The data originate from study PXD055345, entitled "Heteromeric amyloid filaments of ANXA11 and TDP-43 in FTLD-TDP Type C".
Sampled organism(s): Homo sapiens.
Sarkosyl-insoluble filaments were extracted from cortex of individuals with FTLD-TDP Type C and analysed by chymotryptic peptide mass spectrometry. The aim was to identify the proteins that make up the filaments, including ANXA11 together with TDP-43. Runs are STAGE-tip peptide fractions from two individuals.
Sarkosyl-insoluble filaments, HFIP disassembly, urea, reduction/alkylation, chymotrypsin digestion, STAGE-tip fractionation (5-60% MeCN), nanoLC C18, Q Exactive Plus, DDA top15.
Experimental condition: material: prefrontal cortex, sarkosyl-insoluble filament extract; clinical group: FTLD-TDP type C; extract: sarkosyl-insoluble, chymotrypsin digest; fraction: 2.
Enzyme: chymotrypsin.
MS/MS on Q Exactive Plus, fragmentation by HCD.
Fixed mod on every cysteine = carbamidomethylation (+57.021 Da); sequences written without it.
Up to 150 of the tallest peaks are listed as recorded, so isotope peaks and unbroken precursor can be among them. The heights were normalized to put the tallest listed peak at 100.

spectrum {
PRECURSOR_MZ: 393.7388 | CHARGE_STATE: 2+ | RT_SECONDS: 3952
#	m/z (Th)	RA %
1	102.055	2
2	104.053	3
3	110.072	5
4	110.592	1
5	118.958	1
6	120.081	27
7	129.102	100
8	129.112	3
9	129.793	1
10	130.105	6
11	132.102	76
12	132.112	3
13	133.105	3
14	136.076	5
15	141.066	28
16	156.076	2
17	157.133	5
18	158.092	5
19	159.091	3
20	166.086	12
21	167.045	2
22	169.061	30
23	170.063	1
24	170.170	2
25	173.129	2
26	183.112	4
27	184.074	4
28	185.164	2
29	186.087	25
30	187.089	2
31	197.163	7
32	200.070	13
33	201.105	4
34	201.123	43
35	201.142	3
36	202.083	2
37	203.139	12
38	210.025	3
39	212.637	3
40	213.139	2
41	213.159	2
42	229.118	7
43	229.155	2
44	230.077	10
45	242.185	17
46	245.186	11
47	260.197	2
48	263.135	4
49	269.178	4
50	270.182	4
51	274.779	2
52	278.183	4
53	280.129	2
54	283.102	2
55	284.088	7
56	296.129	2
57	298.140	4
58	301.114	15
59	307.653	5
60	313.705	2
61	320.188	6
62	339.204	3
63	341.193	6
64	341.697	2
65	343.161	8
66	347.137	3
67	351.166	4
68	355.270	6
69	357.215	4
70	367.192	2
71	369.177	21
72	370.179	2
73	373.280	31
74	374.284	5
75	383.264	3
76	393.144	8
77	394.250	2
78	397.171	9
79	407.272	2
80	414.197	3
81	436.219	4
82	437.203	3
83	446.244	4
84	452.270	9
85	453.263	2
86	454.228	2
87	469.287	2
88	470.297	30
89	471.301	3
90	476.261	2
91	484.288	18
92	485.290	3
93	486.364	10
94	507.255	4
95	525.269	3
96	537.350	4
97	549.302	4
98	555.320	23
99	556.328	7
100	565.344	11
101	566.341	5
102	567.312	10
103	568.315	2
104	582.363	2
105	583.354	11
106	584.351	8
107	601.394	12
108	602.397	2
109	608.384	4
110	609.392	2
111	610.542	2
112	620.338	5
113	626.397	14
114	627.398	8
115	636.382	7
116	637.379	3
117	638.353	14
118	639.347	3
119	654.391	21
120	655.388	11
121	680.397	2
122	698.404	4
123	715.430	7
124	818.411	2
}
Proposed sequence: ANDLKLL 80%; else ANDILKL 15%
The fragments do not clearly separate these candidates.
Neutral mass: 785.463 Da
Peak assignments (top candidate):
132.102: y1
133.105: y1 iso1
158.092: a2
169.061: b2-NH3
170.063: b2-NH3 iso1
186.087: b2
187.089: b2 iso1
245.186: y2
263.135: b5-NH3^2
283.102: b3-H2O
284.088: b3-NH3
301.114: b3
343.161: int(NDL)
355.270: y3-H2O
357.215: int(DLK)
373.280: y3
374.284: y3 iso1
397.171: b4-NH3
414.197: b4
470.297: int(DLKL)
471.301: int(DLKL) iso1
486.364: y4
525.269: b5-NH3
601.394: y5
602.397: y5 iso1
638.353: b6-NH3
698.404: y6-NH3
715.430: y6